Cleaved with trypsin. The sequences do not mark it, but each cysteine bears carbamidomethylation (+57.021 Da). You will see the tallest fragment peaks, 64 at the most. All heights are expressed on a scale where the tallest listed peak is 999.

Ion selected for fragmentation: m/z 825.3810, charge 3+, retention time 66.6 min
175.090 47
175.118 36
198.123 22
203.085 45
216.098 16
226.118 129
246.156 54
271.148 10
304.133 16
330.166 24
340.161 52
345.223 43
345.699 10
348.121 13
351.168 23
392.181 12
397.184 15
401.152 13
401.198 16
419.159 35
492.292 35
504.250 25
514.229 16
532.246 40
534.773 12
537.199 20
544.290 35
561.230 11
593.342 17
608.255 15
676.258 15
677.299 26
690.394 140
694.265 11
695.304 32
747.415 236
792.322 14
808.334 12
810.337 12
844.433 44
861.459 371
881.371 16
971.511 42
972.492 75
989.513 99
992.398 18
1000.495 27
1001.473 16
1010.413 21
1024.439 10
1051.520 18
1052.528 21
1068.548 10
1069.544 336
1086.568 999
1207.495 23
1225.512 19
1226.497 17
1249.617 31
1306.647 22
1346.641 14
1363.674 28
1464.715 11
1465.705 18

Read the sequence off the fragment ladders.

The precursor ion (m/z 825.3810, charge 3+) has a neutral mass of 2473.121 Da.

For the y series, read from the C-terminus and start from water plus a proton (19.018):
y1 175.118: +156.100 = R
y2 246.156: +71.038 = A
y3 345.223: +99.067 = V
y4 492.292: +147.069 = F
y5 593.342: +101.050 = T
y6 690.394: +97.052 = P
y7 747.415: +57.021 = G
y8 861.459: +114.044 = N
y9 989.513: +128.054 = Q
y10 1086.568: +97.055 = P
y11 1249.617: +163.049 = Y
y12 1306.647: +57.030 = G
y13 1363.674: +57.027 = G
y14 1464.715: +101.041 = T
Last y ion to MH+: 1009.41 = an unassigned stretch

b series (read from the N-terminus; start 1.007, a proton):
b2 203.085: +202.078 = a mass that would fit A + M, or D + S, or T + T
b3 304.133: +101.048 = T
b4 419.159: +115.026 = D
b5 532.246: +113.087 = L/I
b6 695.304: +163.058 = Y
b7 810.337: +115.033 = D
b8 881.371: +71.034 = A
b9 1010.413: +129.042 = E
b(n) 1225.512: +215.099 = a mass that would fit N + T, or Q + S

Putting the steps together: (202.078 Da)TDLYDAETGGYPQNGPTFVAR. This is not a full sequence. Leu and Ile weigh the same, so both are written L.

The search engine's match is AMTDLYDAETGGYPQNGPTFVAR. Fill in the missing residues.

202.078 Da is AM, whose residues add up to 202.078.
The whole peptide comes to 2473.122 Da, against 2473.121 measured.

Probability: 99%
Assigned peaks: 175.090: a2, 175.118: y1, 198.123: int(PQ-CO), 203.085: b2, 216.098: int(TGG), 226.118: int(PQ), 246.156: y2, 304.133: b3, 330.166: int(TDL), 340.161: int(PQN), 345.223: y3, 345.699: y6(2+), 348.121: int(MTD), 392.181: int(DLY), 397.184: int(PQNG), 401.152: b4-H2O, 419.159: b4, 492.292: y4, 504.250: a5, 514.229: b5-H2O, 532.246: b5, 593.342: y5, 677.299: b6-H2O, 690.394: y6, 695.304: b6, 747.415: y7, 792.322: b7-H2O, 810.337: b7, 844.433: y8-NH3, 861.459: y8, 881.371: b8, 971.511: y9-H2O, 972.492: y9-NH3, 989.513: y9, 992.398: b9-H2O, 1010.413: b9, 1068.548: y10-H2O, 1069.544: y10-NH3, 1086.568: y10, 1207.495: b12-H2O, 1225.512: b12, 1249.617: y11, 1306.647: y12, 1346.641: y13-NH3, 1363.674: y13, 1464.715: y14